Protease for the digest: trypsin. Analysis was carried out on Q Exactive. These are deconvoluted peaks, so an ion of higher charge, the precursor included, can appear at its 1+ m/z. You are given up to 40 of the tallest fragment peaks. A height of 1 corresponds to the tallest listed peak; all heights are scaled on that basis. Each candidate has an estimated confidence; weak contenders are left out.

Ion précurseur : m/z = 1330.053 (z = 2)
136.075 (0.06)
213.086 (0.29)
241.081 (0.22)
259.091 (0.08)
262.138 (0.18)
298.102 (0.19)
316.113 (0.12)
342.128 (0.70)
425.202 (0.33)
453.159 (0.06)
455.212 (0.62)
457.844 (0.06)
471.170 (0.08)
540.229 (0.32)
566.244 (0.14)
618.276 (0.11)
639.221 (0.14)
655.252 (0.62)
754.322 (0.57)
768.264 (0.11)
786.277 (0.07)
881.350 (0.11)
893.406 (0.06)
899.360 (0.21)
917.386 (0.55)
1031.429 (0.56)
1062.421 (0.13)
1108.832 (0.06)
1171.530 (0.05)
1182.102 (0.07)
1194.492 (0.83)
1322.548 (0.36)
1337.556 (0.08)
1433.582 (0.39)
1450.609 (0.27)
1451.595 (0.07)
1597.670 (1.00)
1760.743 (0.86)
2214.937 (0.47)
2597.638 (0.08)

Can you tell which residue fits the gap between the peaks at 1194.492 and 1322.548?
Peak-to-peak difference 128.056; matches glutamine (Q), residue mass 128.059.

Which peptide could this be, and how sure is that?
EGEEPDELYFQQYNYVDDYDK (0.98)

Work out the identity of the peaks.
immonium Y 136.075
internal PD 213.086
internal EE-H2O 241.081
internal EE 259.091
y2 262.138
b3-H2O 298.102
b3 316.113
internal EPD 342.128
y3 425.202
internal PDEL 455.212
internal EEPD 471.170
y4 540.229
internal PDELY 618.276
b6-H2O 639.221
y5 655.252
y6 754.322
b7-H2O 768.264
b7 786.277
b8-H2O 881.350
b8 899.360
y7 917.386
y8 1031.429
b9 1062.421
y9 1194.492
y10 1322.548
b11 1337.556
y11-NH3 1433.582
y11 1450.609
y12 1597.670
y13 1760.743
y17 2214.937

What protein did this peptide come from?
1,4-alpha-glucan-branching enzyme 3, chloroplastic/amyloplastic (SBE3, D2WL32), residues 181 to 201; it is shared, with other genes numbering 3.

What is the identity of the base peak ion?
The signal at m/z 1597.670 is annotated y12: the last 12 residues (FQQYNYVDDYDK), charge 1+.

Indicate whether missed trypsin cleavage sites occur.
Zero missed sites.

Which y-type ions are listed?
y2, y3, y4, y5, y6, y7, y8, y9, y10, y11, y12, y13 and y17.